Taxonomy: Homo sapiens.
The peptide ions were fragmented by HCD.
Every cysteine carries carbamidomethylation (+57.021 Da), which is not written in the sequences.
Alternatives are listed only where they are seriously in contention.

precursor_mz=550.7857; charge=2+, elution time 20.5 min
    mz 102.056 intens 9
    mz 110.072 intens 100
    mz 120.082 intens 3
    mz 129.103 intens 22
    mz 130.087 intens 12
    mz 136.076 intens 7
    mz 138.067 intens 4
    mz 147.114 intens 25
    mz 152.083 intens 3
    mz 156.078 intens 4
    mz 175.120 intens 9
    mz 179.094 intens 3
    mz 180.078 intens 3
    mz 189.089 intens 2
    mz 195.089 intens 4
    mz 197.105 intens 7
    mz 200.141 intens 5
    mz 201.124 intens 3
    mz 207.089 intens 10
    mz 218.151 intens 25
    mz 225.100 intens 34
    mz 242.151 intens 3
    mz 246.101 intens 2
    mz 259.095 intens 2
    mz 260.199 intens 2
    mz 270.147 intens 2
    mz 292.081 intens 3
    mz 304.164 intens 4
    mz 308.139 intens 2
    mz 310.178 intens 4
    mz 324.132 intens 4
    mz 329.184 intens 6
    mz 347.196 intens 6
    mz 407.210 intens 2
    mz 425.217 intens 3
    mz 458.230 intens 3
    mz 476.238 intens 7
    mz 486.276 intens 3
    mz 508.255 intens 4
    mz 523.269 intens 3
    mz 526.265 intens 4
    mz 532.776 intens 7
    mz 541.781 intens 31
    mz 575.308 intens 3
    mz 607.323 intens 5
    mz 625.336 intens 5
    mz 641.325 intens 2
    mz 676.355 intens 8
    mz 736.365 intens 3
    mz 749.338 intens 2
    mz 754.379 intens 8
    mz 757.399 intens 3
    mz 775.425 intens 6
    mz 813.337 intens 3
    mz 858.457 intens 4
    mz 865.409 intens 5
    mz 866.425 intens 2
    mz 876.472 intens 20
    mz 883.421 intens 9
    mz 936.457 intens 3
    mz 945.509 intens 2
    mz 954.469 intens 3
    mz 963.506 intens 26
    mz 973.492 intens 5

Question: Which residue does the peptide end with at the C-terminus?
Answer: Lysine, K.

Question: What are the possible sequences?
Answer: HSTVTVEEAK
Conf.: 99%

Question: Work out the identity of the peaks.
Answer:
- immonium E, 102.056
- immonium H, 110.072
- y1-H2O, 129.103
- y1-NH3, 130.087
- y1, 147.114
- internal ST, 189.089
- a2, 197.105
- y2-H2O, 200.141
- y2-NH3, 201.124
- b2-H2O, 207.089
- y2, 218.151
- b2, 225.100
- internal EE, 259.095
- b6-H2O++, 304.164
- b3-H2O, 308.139
- y3-H2O, 329.184
- y3, 347.196
- b4-H2O, 407.210
- b4, 425.217
- y4-H2O, 458.230
- y4, 476.238
- b5-H2O, 508.255
- b5, 526.265
- precursor-H2O++, 541.781
- y5, 575.308
- b6-H2O, 607.323
- b6, 625.336
- y6, 676.355
- b7-H2O, 736.365
- b7, 754.379
- y7, 775.425
- y8-H2O, 858.457
- b8-H2O, 865.409
- y8, 876.472
- b8, 883.421
- y9, 963.506